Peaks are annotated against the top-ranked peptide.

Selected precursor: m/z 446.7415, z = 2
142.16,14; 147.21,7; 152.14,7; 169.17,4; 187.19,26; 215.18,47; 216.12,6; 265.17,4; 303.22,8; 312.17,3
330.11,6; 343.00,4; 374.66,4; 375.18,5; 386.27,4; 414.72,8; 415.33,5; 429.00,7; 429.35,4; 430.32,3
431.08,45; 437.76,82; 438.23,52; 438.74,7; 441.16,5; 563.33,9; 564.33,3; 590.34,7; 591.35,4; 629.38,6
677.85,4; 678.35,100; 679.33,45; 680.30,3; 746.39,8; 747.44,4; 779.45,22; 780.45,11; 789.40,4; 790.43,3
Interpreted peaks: 147.21 (y1); 303.22 (y3); 563.33 (y5); 678.35 (y6); 779.45 (y7); 215.18 (b2); 330.11 (b3); 590.34 (b5); 746.39 (b7); 312.17 (b3-H2O); 629.38 (b6-H2O); 187.19 (a2); 437.76 (prec-H2O^2+); 564.33 (y5 13C); 679.33 (y6 13C); 747.44 (b7 13C); 780.45 (y7 13C)
Putative peptide: LTDLM[Oxidation]GVK
Match probability: 0.99
Other candidates: none in contention
Elemental formula: C38H69N9O13S | Monoisotopic mass: 891.4736 Da | Precursor mass error: -5.7 ppm | Cleavages seen: 5 of 7 | Protein's organism: Prymnesium parvum | Order taken from the database: L4-M5, G6-V7

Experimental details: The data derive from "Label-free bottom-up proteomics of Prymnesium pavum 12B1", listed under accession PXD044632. Sample: Prymnesium parvum. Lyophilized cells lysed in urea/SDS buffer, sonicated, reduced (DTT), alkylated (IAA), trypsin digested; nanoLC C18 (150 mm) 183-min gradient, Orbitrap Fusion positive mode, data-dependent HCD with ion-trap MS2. Conditions of this sample: strain: 12B1; material: lyophilized cell pellet; extract: tryptic peptides (urea/SDS lysate). The digest was prepared with trypsin. Instrument: Orbitrap Fusion, CID. MS2 resolution: low (0.5 m/z tolerance).